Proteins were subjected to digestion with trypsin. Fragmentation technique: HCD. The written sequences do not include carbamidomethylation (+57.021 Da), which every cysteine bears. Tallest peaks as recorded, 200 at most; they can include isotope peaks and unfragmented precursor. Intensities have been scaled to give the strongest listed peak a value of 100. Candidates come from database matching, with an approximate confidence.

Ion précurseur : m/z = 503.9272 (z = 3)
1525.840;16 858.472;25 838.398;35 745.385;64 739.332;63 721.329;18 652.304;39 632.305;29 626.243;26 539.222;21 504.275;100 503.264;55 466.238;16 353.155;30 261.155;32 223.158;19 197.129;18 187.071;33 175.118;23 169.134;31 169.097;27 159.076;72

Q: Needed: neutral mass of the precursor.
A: Multiplying (m/z − 1.00728) by 3 gives a neutral mass of 1508.760 Da.

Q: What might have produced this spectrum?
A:
* GESQHIILNEQNK, probability 0.99

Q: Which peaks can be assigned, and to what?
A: a2 (159.076), b2 (187.071), y2 (261.155), int SQH (353.155), int SQHI (466.238), b5 (539.222), y5 (632.305), b6 (652.304), y6 (745.385), y7 (858.472)

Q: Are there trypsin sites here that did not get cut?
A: No missed sites.

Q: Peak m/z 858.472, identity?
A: The identity of the m/z 858.472 peak is y7: the last 7 residues (ILNEQNK), charge 1+.

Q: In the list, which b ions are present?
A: b2, b5 and b6.